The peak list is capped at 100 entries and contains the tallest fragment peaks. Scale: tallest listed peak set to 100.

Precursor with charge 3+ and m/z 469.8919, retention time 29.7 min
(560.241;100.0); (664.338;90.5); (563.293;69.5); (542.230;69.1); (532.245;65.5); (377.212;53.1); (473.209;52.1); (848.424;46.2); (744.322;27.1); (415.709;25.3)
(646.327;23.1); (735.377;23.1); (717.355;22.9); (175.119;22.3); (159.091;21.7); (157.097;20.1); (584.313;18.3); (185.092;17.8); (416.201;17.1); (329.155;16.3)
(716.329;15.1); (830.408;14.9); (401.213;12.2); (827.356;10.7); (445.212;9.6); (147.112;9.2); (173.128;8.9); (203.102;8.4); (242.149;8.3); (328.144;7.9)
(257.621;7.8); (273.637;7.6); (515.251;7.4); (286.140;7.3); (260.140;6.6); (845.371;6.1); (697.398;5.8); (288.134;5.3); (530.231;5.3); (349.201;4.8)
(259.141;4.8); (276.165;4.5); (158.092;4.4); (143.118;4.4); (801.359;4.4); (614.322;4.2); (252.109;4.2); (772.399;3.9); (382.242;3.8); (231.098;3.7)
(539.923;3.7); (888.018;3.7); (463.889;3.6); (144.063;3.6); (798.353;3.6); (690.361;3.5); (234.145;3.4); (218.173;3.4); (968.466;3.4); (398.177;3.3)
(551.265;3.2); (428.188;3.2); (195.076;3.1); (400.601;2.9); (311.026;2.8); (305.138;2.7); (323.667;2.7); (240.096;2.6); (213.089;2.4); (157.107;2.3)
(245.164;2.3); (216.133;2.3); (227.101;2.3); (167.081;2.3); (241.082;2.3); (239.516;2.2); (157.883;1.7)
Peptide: RGDSGSP[+15.9949]ATWTTR, probability 0.90
PTMs: oxidation on P7; Formula: C57H90N20O22; Mass error: +0.0 ppm; Bond coverage: 9 of 12; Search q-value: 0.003; Protein's organism: Homo sapiens; Measured neutral mass: 1406.654 Da; Order not fixed by the main ion series: R1-D3, S4-G5
Peak labels: int. P[+15.9949]A-CO 157.097 | y_1-H2O+ 157.107 | y_1-NH3+ 158.092 | imm(W) 159.091 | y_1+ 175.119 | int. P[+15.9949]A 185.092 | int. TT 203.102 | y_2-NH3+ 259.141 | int. TW-CO 260.140 | y_4-NH3++ 273.637 | y_2+ 276.165 | int. P[+15.9949]AT 286.140 | int. TW 288.134 | y_5-H2O++ 323.667 | b_7-H2O++ 328.144 | b_3+ 329.155 | y_3+ 377.212 | b_4-H2O+ 398.177 | y_7-H2O++ 415.709 | y_7-NH3++ 416.201 | a_5+ 445.212 | p-H2O+++ 463.889 | b_5+ 473.209 | a_6+ 532.245 | b_6-H2O+ 542.230 | b_6+ 560.241 | y_4+ 563.293 | y_5-H2O+ 646.327 | y_5+ 664.338 | a_8+ 716.329 | y_6+ 735.377 | b_8+ 744.322 | b_9-H2O+ 827.356 | y_7-H2O+ 830.408 | b_9+ 845.371 | y_7+ 848.424

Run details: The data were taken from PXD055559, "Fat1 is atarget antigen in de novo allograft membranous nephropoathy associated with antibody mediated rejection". Species: Homo sapiens. Experimental condition: material: kidney allograft glomeruli (laser-microdissected, FFPE). Protease used: trypsin. The mass spectrometer used for acquisition was Q Exactive.